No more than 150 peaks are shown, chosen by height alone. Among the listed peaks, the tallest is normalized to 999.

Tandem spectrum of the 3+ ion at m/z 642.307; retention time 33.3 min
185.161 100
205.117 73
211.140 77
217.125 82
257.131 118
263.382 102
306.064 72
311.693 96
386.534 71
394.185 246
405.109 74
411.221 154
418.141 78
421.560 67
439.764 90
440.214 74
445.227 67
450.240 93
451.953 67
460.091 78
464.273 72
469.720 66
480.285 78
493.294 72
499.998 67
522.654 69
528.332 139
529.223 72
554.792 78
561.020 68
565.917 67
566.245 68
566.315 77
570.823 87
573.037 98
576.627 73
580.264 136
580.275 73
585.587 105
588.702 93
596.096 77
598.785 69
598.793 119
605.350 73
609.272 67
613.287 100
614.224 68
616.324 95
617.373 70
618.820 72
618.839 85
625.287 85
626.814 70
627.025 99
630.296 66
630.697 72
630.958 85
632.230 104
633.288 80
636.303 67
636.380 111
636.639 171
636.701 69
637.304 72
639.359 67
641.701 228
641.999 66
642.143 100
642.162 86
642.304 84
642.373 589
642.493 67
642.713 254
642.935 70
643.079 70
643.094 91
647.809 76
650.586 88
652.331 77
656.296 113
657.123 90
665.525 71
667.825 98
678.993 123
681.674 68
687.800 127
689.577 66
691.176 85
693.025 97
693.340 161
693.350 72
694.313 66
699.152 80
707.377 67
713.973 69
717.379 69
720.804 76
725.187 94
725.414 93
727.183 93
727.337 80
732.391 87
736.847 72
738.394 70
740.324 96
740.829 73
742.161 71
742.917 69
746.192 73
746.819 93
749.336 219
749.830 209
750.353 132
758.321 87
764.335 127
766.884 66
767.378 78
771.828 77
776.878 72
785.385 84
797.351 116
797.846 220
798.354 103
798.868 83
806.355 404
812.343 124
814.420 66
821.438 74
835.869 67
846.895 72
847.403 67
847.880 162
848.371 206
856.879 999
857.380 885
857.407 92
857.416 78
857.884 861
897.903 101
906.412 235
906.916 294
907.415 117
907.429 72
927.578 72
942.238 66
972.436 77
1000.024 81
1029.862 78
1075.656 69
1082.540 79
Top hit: IVTNWDDMEKIWHHT 0.99
Modified residues: none
Monoisotopic mass: 1923.8938 Da
Share of listed intensity explained: 36%
Cleavages seen: 10 of 14
Residues the ladder does not order: D7-E9, H13-T15
Annotated peaks:
394.185 y3
580.264 y4
693.350 y5
821.438 y6
411.221 y6++
598.785 y9++
656.296 y10++
749.336 y11++
806.355 y12++
856.879 y13++
906.412 y14++
740.324 y11-H2O++
797.351 y12-H2O++
797.846 y12-NH3++
847.880 y13-H2O++
848.371 y13-NH3++
897.903 y14-NH3++
636.303 prec-H2O+++
636.639 prec-NH3+++
642.304 prec+++
740.829 y11-H2O++ 13C
798.354 y12-NH3++ 13C
857.380 y13++ 13C
857.884 y13++ 13C2
906.916 y14++ 13C
907.415 y14++ 13C2

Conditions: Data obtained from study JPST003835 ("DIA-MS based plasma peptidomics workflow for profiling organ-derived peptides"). The specimen is from Mus musculus. Sample details: material: pancreas; extract: endogenous peptide extract. Measurement was carried out with no protease digestion. The spectra were recorded on timsTOF HT.